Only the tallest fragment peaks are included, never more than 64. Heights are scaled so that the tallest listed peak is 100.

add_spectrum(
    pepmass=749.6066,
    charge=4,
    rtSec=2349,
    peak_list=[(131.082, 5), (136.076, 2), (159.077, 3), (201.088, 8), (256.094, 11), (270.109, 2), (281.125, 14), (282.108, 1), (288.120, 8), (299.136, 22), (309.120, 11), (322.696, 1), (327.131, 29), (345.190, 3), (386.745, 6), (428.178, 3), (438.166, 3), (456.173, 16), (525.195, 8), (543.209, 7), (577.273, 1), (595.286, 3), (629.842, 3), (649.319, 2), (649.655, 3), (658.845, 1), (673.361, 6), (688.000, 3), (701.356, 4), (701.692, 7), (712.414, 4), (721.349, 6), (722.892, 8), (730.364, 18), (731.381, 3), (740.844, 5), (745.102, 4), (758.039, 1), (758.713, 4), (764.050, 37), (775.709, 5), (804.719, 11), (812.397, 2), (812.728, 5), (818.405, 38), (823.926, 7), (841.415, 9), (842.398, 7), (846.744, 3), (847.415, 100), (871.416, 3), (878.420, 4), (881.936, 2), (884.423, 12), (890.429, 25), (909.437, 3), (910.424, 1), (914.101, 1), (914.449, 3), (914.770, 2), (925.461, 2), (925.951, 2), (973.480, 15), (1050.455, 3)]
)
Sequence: (-17.03)-QGSAESYTSRPSDSDVSLEEDREALRK
Assignment confidence: near certain
PTMs: cyclisation to pyroglutamate on the N-terminus
Elemental formula: C122H195N37O51
Monoisotopic mass: 2994.3803 Da
Precursor error: +5.7 ppm
Protein: Voltage-dependent L-type calcium channel subunit beta-1 (CACNB1, Q02641)
Organism: Homo sapiens
Neutral mass: 2994.397 Da
Order not fixed by the main ion series: Q1-S3, P11-D13, S14-D15, L18-D21, R22-K27
Ions assigned: 386.745 y6^2 | 629.842 y10^2 | 673.361 y11^2 | 722.892 y12^2 | 823.926 y14^2 | 973.480 y17^2 | 649.319 y17^3 | 701.356 y18^3 | 730.364 y19^3 | 764.050 y20^3 | 818.405 y21^3 | 847.415 y22^3 | 890.429 y23^3 | 914.101 y24^3 | 256.094 b3 | 327.131 b4 | 456.173 b5 | 543.209 b6 | 1050.455 b10 | 309.120 b4-H2O | 438.166 b5-H2O | 525.195 b6-H2O | 299.136 a4 | 428.178 a5 | 745.102 precursor-H2O^4 | 131.082 int. SA-CO | 159.077 int. SA | 201.088 int. AE | 270.109 int. SAE-H2O | 288.120 int. SAE | 345.190 int. TSR | 136.076 imm. Y | 649.655 y17^3+i | 701.692 y18^3+i

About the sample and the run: Organism: Homo sapiens. Enzyme: trypsin. Fragmented using HCD.